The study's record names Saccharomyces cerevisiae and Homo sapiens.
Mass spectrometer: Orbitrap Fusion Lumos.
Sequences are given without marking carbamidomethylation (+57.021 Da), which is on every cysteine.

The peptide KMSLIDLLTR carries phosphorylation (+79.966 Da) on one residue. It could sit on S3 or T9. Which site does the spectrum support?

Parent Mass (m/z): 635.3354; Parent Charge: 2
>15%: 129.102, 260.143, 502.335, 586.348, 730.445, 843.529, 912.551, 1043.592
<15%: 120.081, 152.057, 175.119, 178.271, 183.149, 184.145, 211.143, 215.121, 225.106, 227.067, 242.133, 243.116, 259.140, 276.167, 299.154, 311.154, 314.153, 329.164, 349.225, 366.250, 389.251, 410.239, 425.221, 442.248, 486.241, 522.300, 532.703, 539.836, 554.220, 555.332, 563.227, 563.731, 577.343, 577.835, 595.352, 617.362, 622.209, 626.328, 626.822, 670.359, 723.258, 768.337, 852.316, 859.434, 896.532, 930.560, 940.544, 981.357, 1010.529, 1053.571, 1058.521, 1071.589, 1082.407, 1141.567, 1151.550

When tested against y(4) at 502.335, y(6) at 730.445 and y(7) at 843.529, the placement at S3 holds and the placement at T9 does not. It sits on S3: KMS(+79.97)LIDLLTR.

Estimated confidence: 99%
Peaks accounted for: p-H3PO4^2 586.348, y(8)-H3PO4 912.551, y(9)-H3PO4 1043.592, y(7) 843.529, y(4) 502.335, y(6) 730.445, b(2) 260.143, y(5) 617.362, y(8) 1010.529, b(6)-H3PO4 670.359, p-NH3^2 626.822, y(1) 175.119, b(3)-H3PO4 329.164, b(4)-H3PO4 442.248, y(9)-H3PO4^2 522.300, b(6) 768.337, b(5)-H3PO4 555.332, y(3) 389.251, y(2) 276.167, b(2)-NH3 243.116, p-H2O^2 626.328, y(2)-NH3 259.140, y(9) 1141.567, b(8)-H3PO4 896.532, b(2)-H2O 242.133